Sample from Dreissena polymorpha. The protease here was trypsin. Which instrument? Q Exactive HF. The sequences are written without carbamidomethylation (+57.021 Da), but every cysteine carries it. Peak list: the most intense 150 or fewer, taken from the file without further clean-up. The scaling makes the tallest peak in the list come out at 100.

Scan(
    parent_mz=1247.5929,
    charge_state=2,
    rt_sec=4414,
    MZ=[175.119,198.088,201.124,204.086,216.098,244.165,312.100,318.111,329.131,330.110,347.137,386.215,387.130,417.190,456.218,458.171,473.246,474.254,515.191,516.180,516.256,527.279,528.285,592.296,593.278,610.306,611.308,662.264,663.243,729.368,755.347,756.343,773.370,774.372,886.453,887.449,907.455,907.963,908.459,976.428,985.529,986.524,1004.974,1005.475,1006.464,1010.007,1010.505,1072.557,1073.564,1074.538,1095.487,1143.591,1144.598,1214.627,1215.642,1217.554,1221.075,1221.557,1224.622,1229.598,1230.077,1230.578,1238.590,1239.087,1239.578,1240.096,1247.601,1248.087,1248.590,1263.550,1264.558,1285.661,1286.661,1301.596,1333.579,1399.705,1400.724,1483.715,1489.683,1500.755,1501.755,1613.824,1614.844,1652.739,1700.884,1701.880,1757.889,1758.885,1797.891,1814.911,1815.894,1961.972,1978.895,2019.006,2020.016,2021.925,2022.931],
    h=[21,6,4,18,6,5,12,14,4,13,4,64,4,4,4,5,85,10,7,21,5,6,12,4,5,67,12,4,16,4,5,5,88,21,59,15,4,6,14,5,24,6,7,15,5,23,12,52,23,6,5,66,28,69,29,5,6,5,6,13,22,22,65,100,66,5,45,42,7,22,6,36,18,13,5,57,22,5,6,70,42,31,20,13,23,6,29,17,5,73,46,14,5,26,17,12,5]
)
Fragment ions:
175.119 → y1
198.088 → b2-H2O
201.124 → internal-SL
216.098 → b2
318.111 → internal-MEG
329.131 → b3-H2O
330.110 → b3-NH3
347.137 → b3
386.215 → y3
456.218 → y4-NH3
458.171 → b4-H2O
473.246 → y4
474.254 → y4 iso1
515.191 → b5-H2O
516.180 → b5-NH3
592.296 → y5-H2O
593.278 → y5-NH3
610.306 → y5
611.308 → y5 iso1
662.264 → b6-H2O
663.243 → b6-NH3
755.347 → y6-H2O
756.343 → y6-NH3
773.370 → y6
774.372 → y6 iso1
886.453 → y7
887.449 → y7 iso1
907.963 → y18(2+)
976.428 → b10-H2O
985.529 → y8
986.524 → y8 iso1
1010.007 → y20(2+)
1010.505 → y20(2+) iso1
1072.557 → y9
1073.564 → y9 iso1
1074.538 → y21(2+)
1095.487 → b11
1143.591 → y10
1144.598 → y10 iso1
1214.627 → y11
1238.590 → precursor-H2O(2+)
1239.087 → precursor-H2O(2+) iso1
1247.601 → precursor(2+)
1263.550 → b13-NH3
1264.558 → b13-NH3 iso1
1285.661 → y12
1286.661 → y12 iso1
1333.579 → b14-H2O
1399.705 → y13
1483.715 → y14-NH3
1500.755 → y14
1501.755 → y14 iso1
1613.824 → y15
1700.884 → y16
1701.880 → y16 iso1
1757.889 → y17
1758.885 → y17 iso1
1797.891 → y18-NH3
1814.911 → y18
1961.972 → y19
2019.006 → y20
2020.016 → y20 iso1
2021.925 → b20
2022.931 → b20 iso1
Peptide call: QSMEGFGGSLTNAAASVIYHSPNR
Posterior probability: 99%
Not ruled out: n/a
Precursor error: +0.2 ppm
Explained intensity: 78%
Cleavages seen: 21 of 23
Order not fixed by the main ion series: Q1-S2, P22-N23